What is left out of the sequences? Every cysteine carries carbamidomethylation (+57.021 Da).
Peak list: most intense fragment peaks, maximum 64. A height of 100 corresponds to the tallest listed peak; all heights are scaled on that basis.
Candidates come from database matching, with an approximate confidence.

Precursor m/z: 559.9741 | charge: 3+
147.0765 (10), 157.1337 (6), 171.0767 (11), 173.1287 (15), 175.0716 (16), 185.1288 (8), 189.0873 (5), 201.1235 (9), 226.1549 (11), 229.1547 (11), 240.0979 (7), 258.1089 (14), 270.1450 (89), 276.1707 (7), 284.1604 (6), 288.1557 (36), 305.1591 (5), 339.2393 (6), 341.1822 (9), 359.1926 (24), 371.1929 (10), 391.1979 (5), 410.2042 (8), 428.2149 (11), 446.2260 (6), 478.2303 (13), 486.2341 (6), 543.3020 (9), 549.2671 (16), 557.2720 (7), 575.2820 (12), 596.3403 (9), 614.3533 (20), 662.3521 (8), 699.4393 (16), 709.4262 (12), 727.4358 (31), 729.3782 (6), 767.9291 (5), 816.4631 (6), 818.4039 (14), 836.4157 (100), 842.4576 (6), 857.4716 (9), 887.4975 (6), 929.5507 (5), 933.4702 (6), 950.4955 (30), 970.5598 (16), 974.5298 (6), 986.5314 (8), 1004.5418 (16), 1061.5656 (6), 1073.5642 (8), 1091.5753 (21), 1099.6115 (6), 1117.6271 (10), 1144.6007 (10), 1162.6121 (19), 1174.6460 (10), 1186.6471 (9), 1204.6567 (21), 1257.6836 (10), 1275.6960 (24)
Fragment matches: {"y2": 229.1547, "b2": 175.0716, "b3": 288.1557, "b4": 359.1926, "b5": 446.2260, "b8": 836.4157, "b9": 933.4702, "b10": 1061.5656, "b11": 1174.6460, "y7-H2O": 727.4358, "b3-H2O": 270.1450, "b4-H2O": 341.1822, "b5-H2O": 428.2149, "b6-H2O": 575.2820, "b8-H2O": 818.4039, "a2": 147.0765, "int. IA-CO": 157.1337, "int. ST-H2O": 171.0767, "int. SI-CO": 173.1287, "int. IA": 185.1288, "int. ST": 189.0873, "int. SI": 201.1235, "int. PK": 226.1549, "int. FK": 276.1707, "int. PKI": 339.2393, "int. FKD": 391.1979, "int. SFKD": 478.2303, "int. PKISTS": 614.3533}
Possible peptides:
* SSIASFKDPKISTSLP | almost certain
Modifications: none
Chemical formula: C75H124N18O25
Backbone bonds with an ion: 9 of 15
Order taken from the database: F6-D8, S12-S14, L15-P16

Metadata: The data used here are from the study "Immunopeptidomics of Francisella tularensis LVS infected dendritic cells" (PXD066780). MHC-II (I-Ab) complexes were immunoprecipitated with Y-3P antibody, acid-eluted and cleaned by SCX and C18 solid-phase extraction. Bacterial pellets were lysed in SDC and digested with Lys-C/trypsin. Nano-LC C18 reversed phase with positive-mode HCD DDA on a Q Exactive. A protease was not used on the sample before the peptides were measured. The data come from Q Exactive.